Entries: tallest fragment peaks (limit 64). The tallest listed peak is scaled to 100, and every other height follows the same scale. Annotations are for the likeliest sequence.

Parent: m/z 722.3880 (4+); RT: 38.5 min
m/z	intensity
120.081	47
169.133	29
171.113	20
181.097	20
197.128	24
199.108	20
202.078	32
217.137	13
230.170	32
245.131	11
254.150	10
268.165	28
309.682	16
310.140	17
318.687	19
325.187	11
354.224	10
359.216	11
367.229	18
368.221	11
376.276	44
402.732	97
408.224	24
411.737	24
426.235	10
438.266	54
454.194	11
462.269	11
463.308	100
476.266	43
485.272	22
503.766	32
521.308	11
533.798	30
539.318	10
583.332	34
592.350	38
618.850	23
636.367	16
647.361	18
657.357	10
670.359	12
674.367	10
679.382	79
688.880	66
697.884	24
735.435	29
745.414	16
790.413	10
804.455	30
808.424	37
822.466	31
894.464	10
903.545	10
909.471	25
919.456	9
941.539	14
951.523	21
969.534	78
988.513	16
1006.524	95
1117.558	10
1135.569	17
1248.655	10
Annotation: [(120.081, "imm. F"), (169.133, "internal PV-CO"), (171.113, "internal VA"), (181.097, "internal PT-H2O"), (197.128, "internal PV"), (199.108, "internal PT"), (217.137, "internal LM-CO"), (230.170, "intact tag"), (245.131, "internal LM"), (268.165, "b3²⁺"), (309.682, "b4-H2O²⁺"), (318.687, "b4²⁺"), (325.187, "internal PVAG"), (359.216, "b5-H2O²⁺"), (367.229, "b1"), (368.221, "b5²⁺"), (376.276, "y1"), (402.732, "b6-H2O²⁺"), (411.737, "b6²⁺"), (426.235, "internal PVAGT"), (438.266, "b2"), (463.308, "y2"), (476.266, "b7-H2O²⁺"), (485.272, "b7²⁺"), (503.766, "y7²⁺"), (533.798, "b8²⁺"), (539.318, "internal PVAGTL"), (583.332, "b9²⁺"), (592.350, "y3"), (618.850, "b10²⁺"), (636.367, "b4"), (647.361, "b11²⁺"), (679.382, "y4"), (688.880, "b12-H2O²⁺"), (697.884, "b12²⁺"), (735.435, "b5"), (745.414, "b13-H2O²⁺"), (790.413, "y5-H2O"), (804.455, "b6-H2O"), (808.424, "y5"), (822.466, "b6"), (909.471, "y6"), (941.539, "a7"), (951.523, "b7-H2O"), (969.534, "b7"), (988.513, "y7-H2O"), (1006.524, "y7"), (1117.558, "y8-H2O"), (1135.569, "y8"), (1248.655, "y9")]
Proposed sequence: (tmt)-HAPTVSFPVAGTLMIEPTESESK(tmt)
Reliability: 0.99
Other contenders: nothing close
Chemical formula: C123[13C]8H210N28[15N]2O40S
Precursor error: -0.7 ppm
Precursor neutral mass: 2885.523 Da
Residues the ladder does not order: L13-M14

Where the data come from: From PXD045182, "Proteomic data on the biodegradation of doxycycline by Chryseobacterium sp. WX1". Organism(s): Chryseobacterium sp. P567. Sample conditions: strain: WX1; material: cells; time: 24 h; medium: doxycycline degradation medium. The proteins underwent trypsin digestion. MS/MS on Orbitrap Exploris 480, fragmentation by HCD.